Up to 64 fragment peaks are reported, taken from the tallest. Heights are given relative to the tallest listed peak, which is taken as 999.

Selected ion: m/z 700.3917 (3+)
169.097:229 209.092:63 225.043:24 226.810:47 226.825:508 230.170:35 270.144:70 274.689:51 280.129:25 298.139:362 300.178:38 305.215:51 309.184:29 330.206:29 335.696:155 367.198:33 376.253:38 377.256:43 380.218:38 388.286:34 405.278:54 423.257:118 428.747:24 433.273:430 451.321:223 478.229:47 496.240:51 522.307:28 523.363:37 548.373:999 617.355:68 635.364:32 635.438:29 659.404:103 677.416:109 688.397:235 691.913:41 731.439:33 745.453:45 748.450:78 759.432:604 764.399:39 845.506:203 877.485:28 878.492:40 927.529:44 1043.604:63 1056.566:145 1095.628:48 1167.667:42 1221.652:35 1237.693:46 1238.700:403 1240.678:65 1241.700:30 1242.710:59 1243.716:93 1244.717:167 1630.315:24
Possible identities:
- [TMTpro]-QPSAAPAEPTPAEPK[TMTpro] (very high)
Theoretical neutral mass: 2098.1556 Da
Mass error: -1.1 ppm
Explained intensity: 65%
Bonds covered: 11 of 14
Taxon: Bdellovibrio bacteriovorus
Precursor neutral mass: 2098.153 Da
Specificity: one end was not made by the enzyme
Residues whose order the peaks leave open: P2-S3, P6-A7, P9-T10
Interpreted peaks: 451.321 = y(1), 548.373 = y(2), 274.689 = y(2)^2, 677.416 = y(3), 748.450 = y(4), 845.506 = y(5), 423.257 = y(5)^2, 1043.604 = y(7), 522.307 = y(7)^2, 433.273 = b(1), 617.355 = b(3), 688.397 = b(4), 759.432 = b(5), 927.529 = b(7), 1056.566 = b(8), 659.404 = y(3)-H2O, 330.206 = y(3)-H2O^2, 405.278 = a(1), 731.439 = a(5), 169.097 = internal AP, 270.144 = internal TPA, 280.129 = internal PAE-H2O, 298.139 = internal PAE, 367.198 = internal PTPA, 496.240 = internal PAEPT, 305.215 = cleaved tag

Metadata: Protein cleavage by trypsin. Spectrometer: Orbitrap Fusion Lumos.